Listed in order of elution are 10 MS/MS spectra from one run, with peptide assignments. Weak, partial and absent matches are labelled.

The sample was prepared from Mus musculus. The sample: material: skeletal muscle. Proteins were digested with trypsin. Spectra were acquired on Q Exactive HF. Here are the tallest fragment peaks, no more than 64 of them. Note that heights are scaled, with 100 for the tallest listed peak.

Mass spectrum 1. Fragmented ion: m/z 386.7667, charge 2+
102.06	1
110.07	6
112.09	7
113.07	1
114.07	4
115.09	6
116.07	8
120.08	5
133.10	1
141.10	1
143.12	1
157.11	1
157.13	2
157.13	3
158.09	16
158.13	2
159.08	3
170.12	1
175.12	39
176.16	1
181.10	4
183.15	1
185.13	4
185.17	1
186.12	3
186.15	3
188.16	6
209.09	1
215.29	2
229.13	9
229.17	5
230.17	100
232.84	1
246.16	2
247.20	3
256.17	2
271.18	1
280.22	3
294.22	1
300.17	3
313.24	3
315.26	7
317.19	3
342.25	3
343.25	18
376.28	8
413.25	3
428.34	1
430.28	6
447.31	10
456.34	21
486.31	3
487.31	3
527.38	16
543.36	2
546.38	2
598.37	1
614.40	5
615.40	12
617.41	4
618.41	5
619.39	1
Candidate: no confident match

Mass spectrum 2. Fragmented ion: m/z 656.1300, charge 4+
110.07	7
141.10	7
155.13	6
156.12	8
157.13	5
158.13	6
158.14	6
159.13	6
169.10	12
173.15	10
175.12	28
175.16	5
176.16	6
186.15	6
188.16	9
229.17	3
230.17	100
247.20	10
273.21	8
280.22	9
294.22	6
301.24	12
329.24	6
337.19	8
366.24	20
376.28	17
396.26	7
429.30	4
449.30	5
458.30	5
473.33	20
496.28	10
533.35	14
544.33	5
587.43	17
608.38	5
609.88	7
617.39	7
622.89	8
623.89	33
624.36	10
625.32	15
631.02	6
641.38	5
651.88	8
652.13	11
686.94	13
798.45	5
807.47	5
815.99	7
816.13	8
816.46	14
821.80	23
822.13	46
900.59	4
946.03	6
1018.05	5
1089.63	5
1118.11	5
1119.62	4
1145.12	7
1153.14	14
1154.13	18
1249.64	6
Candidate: unidentified

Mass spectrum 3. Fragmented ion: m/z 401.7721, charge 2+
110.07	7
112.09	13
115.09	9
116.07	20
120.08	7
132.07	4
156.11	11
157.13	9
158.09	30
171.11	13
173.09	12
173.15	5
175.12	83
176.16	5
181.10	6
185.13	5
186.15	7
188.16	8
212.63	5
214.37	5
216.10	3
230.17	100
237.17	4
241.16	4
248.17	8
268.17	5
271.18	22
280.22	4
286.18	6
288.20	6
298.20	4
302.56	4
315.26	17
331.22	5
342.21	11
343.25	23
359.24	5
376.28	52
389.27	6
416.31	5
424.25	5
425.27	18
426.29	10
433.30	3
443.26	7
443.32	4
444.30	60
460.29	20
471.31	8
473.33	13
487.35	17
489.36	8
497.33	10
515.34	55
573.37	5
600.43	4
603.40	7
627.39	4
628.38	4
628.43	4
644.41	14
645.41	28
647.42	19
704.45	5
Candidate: unassigned

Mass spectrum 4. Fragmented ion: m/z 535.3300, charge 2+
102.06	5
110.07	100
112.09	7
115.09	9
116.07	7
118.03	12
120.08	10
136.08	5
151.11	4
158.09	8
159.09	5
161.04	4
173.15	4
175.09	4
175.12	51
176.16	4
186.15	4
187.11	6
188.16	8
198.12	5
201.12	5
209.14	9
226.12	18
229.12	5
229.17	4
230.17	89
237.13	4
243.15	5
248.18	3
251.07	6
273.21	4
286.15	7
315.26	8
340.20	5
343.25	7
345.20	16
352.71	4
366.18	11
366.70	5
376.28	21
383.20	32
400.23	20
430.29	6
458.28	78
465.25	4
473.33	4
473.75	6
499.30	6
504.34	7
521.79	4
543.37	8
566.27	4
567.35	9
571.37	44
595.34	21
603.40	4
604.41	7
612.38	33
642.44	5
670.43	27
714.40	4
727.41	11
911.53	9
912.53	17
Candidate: [TMT6plex]-IDIVPQR 65%; else something else 35%
Assignments:
| m/z | ion |
|---|---|
| 230.17 | whole tag |
| 458.28 | b2 |
| 175.12 | y1 |
| 571.37 | b3 |
| 612.38 | y5 |
| 383.20 | y3-NH3 |
| 670.43 | b4 |
| 400.23 | y3 |
| 727.41 | y6 |
| 158.09 | y1-NH3 |
| 543.37 | a3 |
| 315.26 | a1 |
| 112.09 | R-NH3 immonium |
| 343.25 | b1 |
| 286.15 | y2-NH3 |
| 499.30 | y4 |
| 430.29 | a2 |
| 642.44 | a4 |

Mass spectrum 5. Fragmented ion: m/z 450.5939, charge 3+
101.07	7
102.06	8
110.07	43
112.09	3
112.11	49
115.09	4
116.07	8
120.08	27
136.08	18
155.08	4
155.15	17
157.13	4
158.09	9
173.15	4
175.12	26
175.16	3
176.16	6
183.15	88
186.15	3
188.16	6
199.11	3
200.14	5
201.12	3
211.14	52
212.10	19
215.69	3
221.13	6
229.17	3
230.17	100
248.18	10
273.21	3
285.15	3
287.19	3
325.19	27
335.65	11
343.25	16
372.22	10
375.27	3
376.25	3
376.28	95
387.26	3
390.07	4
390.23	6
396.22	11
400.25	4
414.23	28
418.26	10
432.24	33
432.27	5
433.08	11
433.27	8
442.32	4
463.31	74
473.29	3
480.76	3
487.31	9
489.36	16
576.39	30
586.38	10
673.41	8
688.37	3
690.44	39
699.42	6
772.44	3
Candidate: no confident match

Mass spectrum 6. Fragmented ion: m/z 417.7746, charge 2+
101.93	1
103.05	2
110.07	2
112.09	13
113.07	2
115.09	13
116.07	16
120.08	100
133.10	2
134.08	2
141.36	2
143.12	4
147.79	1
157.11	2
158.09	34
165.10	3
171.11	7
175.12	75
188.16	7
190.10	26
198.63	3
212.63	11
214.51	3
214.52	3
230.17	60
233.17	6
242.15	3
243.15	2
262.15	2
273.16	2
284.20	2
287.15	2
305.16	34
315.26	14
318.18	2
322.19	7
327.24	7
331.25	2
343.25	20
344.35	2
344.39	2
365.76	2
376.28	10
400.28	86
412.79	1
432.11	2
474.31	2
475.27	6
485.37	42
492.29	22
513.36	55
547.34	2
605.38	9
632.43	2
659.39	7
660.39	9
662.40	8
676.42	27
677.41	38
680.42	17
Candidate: no reliable match

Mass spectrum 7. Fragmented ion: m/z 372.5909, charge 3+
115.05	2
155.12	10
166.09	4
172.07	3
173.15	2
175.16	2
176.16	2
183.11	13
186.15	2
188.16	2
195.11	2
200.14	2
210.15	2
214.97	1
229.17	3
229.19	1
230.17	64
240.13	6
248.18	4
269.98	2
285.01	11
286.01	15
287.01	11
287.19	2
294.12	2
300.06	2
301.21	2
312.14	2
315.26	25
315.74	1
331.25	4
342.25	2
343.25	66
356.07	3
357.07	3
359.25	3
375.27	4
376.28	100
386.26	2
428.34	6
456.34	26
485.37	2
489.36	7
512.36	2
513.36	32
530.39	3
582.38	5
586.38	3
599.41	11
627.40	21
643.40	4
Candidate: none found

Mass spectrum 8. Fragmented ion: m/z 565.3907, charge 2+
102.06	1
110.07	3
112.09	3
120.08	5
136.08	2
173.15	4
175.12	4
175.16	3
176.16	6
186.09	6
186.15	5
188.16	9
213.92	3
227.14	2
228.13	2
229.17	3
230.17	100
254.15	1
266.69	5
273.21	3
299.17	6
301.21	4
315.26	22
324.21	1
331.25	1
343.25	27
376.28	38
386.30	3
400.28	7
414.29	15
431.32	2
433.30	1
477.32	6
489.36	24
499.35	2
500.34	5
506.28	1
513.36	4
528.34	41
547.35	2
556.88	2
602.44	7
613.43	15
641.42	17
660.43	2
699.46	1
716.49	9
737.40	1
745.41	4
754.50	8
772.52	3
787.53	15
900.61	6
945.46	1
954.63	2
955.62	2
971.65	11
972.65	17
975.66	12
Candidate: no confident match

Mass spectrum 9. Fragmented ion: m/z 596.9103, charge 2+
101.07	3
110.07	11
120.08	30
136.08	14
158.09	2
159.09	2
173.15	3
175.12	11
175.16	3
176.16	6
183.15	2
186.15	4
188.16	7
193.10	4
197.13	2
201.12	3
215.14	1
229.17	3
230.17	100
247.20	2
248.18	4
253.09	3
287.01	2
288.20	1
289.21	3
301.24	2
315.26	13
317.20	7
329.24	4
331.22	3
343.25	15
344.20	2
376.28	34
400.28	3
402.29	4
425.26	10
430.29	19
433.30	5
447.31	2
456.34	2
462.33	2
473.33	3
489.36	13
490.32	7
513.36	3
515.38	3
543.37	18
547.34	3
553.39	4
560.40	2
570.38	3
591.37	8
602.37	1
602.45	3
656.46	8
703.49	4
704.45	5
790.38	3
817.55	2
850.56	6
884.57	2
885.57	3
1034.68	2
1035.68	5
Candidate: unknown

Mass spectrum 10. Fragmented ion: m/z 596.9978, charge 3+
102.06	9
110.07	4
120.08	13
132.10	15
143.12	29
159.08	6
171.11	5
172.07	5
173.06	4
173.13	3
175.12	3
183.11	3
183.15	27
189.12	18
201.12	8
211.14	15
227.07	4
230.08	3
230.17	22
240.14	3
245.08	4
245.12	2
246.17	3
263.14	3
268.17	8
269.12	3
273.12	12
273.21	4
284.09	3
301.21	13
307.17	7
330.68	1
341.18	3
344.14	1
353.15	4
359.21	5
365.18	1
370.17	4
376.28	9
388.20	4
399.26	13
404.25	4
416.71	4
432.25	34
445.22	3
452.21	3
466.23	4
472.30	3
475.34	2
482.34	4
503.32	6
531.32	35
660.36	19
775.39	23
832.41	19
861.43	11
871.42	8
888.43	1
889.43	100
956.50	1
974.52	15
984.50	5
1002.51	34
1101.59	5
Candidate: unknown